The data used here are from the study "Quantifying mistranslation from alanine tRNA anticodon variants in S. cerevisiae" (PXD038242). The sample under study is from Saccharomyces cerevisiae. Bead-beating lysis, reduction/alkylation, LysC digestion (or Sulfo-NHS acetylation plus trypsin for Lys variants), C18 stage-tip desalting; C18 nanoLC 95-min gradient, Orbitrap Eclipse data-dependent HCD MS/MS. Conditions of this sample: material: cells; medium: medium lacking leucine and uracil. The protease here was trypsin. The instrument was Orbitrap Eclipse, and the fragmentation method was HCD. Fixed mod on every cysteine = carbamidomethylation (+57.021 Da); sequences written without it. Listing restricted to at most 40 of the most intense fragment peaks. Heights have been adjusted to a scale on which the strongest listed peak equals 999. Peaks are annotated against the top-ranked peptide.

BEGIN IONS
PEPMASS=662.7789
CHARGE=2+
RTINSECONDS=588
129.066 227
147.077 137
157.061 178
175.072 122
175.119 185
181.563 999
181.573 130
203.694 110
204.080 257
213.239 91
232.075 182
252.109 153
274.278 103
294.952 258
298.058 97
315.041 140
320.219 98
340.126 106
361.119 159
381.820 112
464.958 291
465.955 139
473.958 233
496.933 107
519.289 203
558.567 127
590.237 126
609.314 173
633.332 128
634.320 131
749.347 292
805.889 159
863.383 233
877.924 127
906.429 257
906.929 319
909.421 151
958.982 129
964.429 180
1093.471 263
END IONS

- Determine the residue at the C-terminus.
  Arginine, R.

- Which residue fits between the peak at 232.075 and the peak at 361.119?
  Taking the difference yields 129.044, in agreement with glutamate (E), residue mass 129.043.

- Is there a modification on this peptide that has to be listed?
  Yes, as follows: acetylation on K10.

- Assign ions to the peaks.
  175.119 y1
204.080 a2
232.075 b2
361.119 b3
519.289 y4
634.320 y5
749.347 y6
863.383 y7
964.429 y8
1093.471 y9

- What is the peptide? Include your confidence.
  CAETNDDSSK(+42.01)R, firm

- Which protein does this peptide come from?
  tRNA (guanine(26)-N(2))-dimethyltransferase, mitochondrial (TRM1, P15565), residues 102 to 112.

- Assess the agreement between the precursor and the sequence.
  m/z (calc) = 662.7753; error = +5.4 ppm.

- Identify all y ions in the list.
  y1, y4, y5, y6, y7, y8 and y9.

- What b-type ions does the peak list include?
  b2 and b3.